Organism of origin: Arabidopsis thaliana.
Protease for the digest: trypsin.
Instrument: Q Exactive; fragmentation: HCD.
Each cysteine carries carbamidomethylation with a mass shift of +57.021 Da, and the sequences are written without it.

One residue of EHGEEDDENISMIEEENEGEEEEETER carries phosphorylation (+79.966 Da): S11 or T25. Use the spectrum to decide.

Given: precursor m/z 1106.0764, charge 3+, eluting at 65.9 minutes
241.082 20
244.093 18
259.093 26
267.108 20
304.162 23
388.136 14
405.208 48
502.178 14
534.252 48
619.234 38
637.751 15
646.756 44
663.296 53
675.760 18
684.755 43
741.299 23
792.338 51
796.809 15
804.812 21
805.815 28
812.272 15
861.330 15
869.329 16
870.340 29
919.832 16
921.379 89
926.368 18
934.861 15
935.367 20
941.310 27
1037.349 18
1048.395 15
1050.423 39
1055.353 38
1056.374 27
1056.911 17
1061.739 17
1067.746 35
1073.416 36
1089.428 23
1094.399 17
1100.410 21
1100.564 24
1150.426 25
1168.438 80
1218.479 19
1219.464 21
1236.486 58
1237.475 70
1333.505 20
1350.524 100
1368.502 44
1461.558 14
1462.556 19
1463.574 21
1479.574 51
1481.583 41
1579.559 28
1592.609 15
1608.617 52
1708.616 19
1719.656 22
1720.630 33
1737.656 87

Site: S11. Peptide: EHGEEDDENIS[Phospho]MIEEENEGEEEEETER. The ion evidence from y7 at 921.379, y11 at 1350.524 and y14 at 1737.656 matches a modified S11 and not a modification on T25.

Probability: 0.99
Matched peaks: internal EE-H2O at 241.08; internal EN at 244.09; internal EE at 259.09; b2 at 267.11; y2 at 304.16; internal EEE at 388.14; y3 at 405.21; internal EEEN at 502.18; y4 at 534.25; b11-H3PO4++ at 619.23; y5 at 663.30; y11++ at 675.76; b12-H3PO4++ at 684.76; b13-H3PO4++ at 741.30; y6 at 792.34; y13++ at 804.81; b14-H3PO4++ at 805.82; b7 at 812.27; y14++ at 869.33; b15-H3PO4++ at 870.34; y7 at 921.38; b16-H3PO4++ at 934.86; b16-H3PO4++ M+1 at 935.37; b8 at 941.31; b9-H2O at 1037.35; y8 at 1050.42; b9 at 1055.35; p-H3PO4+++ at 1073.42; y9-H2O at 1089.43; p-NH3+++ at 1100.41; b10-H2O at 1150.43; b10 at 1168.44; y10-H2O at 1218.48; y10-NH3 at 1219.46; y10 at 1236.49; y11-NH3 at 1333.51; y11 at 1350.52; b12-H3PO4 at 1368.50; y12-H2O at 1461.56; y12-NH3 at 1462.56; y12 at 1479.57; b13-H3PO4 at 1481.58; b13 at 1579.56; y13 at 1608.62; b14 at 1708.62; y14-H2O at 1719.66; y14-NH3 at 1720.63; y14 at 1737.66